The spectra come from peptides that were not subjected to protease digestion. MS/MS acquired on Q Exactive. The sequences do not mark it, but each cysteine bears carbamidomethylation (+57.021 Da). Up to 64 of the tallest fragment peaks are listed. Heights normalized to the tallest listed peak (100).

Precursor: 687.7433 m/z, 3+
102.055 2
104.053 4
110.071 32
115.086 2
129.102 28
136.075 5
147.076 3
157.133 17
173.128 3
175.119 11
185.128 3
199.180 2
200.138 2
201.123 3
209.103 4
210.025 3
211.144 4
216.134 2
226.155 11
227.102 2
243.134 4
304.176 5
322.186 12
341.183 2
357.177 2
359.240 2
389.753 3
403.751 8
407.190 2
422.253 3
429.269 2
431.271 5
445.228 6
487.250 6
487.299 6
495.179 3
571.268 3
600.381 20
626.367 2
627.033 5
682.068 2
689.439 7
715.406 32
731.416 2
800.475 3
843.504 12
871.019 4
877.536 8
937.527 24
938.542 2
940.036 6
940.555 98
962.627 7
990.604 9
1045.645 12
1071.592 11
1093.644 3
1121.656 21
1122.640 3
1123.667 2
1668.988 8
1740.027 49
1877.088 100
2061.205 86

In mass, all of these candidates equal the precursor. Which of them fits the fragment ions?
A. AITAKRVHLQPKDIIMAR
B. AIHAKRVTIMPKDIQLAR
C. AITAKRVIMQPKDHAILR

Which one? B, AIHAKRVTIMPKDIQLAR.

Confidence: 99%
Matched peaks: 1877.09 [y16], 940.56 [y8], 2061.21 [parent], 1740.03 [y15], 110.07 [Imm-H], 715.41 [y6], 1121.66 [b10], 600.38 [y5], 157.13 [a2], 322.19 [b3], 843.50 [y7], 1071.59 [y9], 175.12 [y1], 226.16 [internal PK], 990.60 [b9], 1668.99 [y14], 877.54 [b8], 962.63 [a9], 487.30 [y4], 304.18 [b3-H2O], 104.05 [Imm-M], 209.10 [internal HA], 173.13 [internal VT-CO], 185.13 [b2], 201.12 [internal VT], 422.25 [y7++], 359.24 [y3], 731.42 [b13++], 682.07 [parent-NH3+++], 200.14 [internal AK], 357.18 [internal DIQ], 626.37 [y16+++], 341.18 [internal PKD]